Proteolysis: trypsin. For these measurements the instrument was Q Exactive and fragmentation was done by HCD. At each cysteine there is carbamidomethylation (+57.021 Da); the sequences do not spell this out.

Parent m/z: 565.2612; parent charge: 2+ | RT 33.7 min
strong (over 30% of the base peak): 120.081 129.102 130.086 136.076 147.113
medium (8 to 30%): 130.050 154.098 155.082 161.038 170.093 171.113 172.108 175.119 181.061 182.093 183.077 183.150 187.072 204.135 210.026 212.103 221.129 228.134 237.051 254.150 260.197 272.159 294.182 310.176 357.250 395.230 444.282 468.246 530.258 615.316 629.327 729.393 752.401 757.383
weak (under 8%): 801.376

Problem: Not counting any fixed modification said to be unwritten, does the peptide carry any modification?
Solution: None.

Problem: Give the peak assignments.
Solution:
147.113 → y1
310.176 → y2
468.246 → y4
615.316 → y5
801.376 → y7
129.102 → y1-18
130.086 → y1-17
182.093 → b2-18
183.077 → b2-17
172.108 → a2
120.081 → imm F
136.076 → imm Y

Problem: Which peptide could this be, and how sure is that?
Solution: QAEGEFGTYK, probability 99%

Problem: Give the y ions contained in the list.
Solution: y1, y2, y4, y5 and y7.

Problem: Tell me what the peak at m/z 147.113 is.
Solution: At m/z 147.113 the ion is y1, which denotes the last residue (K), charge 1+.